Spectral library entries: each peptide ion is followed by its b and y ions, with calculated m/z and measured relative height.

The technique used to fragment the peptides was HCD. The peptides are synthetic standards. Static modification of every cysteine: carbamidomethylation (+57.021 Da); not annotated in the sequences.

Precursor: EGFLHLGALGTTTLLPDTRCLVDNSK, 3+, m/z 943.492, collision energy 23
147.113 (5) [y1]
234.145 (5) [y2]
334.140 (9) [b3]
348.188 (20) [y3]
447.224 (4) [b4]
463.215 (9) [y4]
546.777 (25) [y9(2+)]
584.283 (26) [b5]
649.841 (5) [b13(2+)]
652.817 (19) [y11(2+)]
697.367 (52) [b6]
706.383 (8) [b14(2+)]
709.359 (6) [y12(2+)]
754.388 (8) [b7]
825.425 (6) [b8]
835.398 (4) [y7]
917.472 (4) [y16(2+)]
945.983 (26) [y17(2+)]
1002.525 (22) [y18(2+)]
1038.044 (9) [y19(2+)]
1066.554 (100) [y20(2+)]
1092.547 (6) [y9]
1096.579 (6) [b11]
1123.096 (47) [y21(2+)]
1134.096 (5) [b21(2+)]
1183.630 (6) [b22(2+)]
1191.626 (27) [y22(2+)]
1241.144 (12) [b23(2+)]
1304.626 (30) [y11]
1341.681 (5) [b25(2+)]
1736.922 (5) [b17]

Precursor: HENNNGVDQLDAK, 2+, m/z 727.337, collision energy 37
147.113 (48) [y1]
218.150 (100) [y2]
267.109 (99) [b2]
333.177 (52) [y3]
333.633 (12) [b6(2+)]
381.152 (10) [b3]
440.681 (4) [b8(2+)]
446.261 (24) [y4]
495.195 (16) [b4]
561.252 (1) [b10(2+)]
574.320 (25) [y5]
609.238 (16) [b5]
666.259 (30) [b6]
689.346 (31) [y6]
765.327 (33) [b7]
788.415 (4) [y7]
845.436 (15) [y8]
880.354 (38) [b8]
959.479 (10) [y9]
1008.413 (23) [b9]
1073.522 (7) [y10]
1121.497 (6) [b10]
1187.565 (18) [y11]
1236.524 (14) [b11]
1307.561 (2) [b12]
1316.608 (9) [y12]

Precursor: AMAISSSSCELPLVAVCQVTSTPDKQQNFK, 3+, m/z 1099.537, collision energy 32
147.113 (4) [y1]
203.085 (62) [b2]
274.122 (100) [b3]
294.181 (4) [y2]
387.206 (14) [b4]
408.224 (8) [y3]
474.238 (7) [b5]
502.762 (2) [y8(2+)]
536.283 (6) [y4]
553.285 (1) [y9(2+)]
561.270 (3) [b6]
647.325 (7) [y11(2+)]
648.302 (3) [b7]
696.859 (1) [y12(2+)]
792.436 (15) [y6]
840.904 (4) [y14(2+)]
890.438 (3) [y15(2+)]
907.463 (2) [y7]
925.957 (10) [y16(2+)]
975.491 (6) [y17(2+)]
1004.516 (34) [y8]
1024.407 (3) [b10]
1080.560 (50) [y19(2+)]
1105.564 (10) [y9]
1137.102 (11) [y20(2+)]
1192.596 (13) [y10]
1201.623 (6) [y21(2+)]
1281.638 (6) [y22(2+)]
1293.643 (18) [y11]
1317.135 (2) [b25(2+)]
1325.154 (6) [y23(2+)]
1368.670 (5) [y24(2+)]
1392.712 (7) [y12]
1412.186 (8) [y25(2+)]
1446.697 (2) [b14]
1455.702 (10) [y26(2+)]
1520.770 (4) [y13]
1680.801 (12) [y14]
1779.869 (6) [y15]
1850.906 (11) [y16]
1949.975 (2) [y17]

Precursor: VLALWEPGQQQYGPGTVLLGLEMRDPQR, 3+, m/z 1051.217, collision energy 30
175.119 (5) [y1]
213.160 (14) [b2]
284.197 (31) [b3]
397.281 (7) [b4]
400.230 (50) [y3]
515.257 (1) [y4]
551.277 (2) [y9(2+)]
583.360 (7) [b5]
607.819 (1) [y10(2+)]
712.403 (10) [b6]
802.399 (3) [y6]
841.456 (4) [y15(2+)]
869.967 (12) [y16(2+)]
951.499 (10) [y17(2+)]
1015.528 (7) [y18(2+)]
1079.557 (7) [y19(2+)]
1143.587 (1) [y20(2+)]
1172.097 (5) [y21(2+)]
1220.624 (100) [y22(2+)]
1285.145 (20) [y23(2+)]
1378.185 (17) [y24(2+)]
1434.727 (2) [y25(2+)]
1470.245 (2) [y26(2+)]
1470.738 (4) [b13]

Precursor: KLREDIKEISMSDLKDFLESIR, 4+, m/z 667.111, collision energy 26
175.119 (26) [y1]
242.186 (7) [b2]
288.203 (9) [y2]
375.235 (11) [y3]
442.272 (29) [b7(2+)]
504.278 (36) [y4]
504.280 (36) [y8(2+)]
506.793 (22) [b8(2+)]
560.822 (88) [y9(2+)]
563.335 (24) [b9(2+)]
606.851 (9) [b10(2+)]
617.362 (16) [y5]
618.335 (14) [y10(2+)]
634.672 (15) [b16(3+)]
637.668 (19) [y16(3+)]
642.357 (77) [b5]
675.363 (100) [y17(3+)]
721.389 (18) [b18(3+)]
764.403 (20) [b19(3+)]
770.887 (35) [y13(2+)]
773.401 (97) [b13(2+)]
827.429 (29) [y14(2+)]
829.943 (25) [b14(2+)]
879.457 (44) [y7]
891.951 (37) [y15(2+)]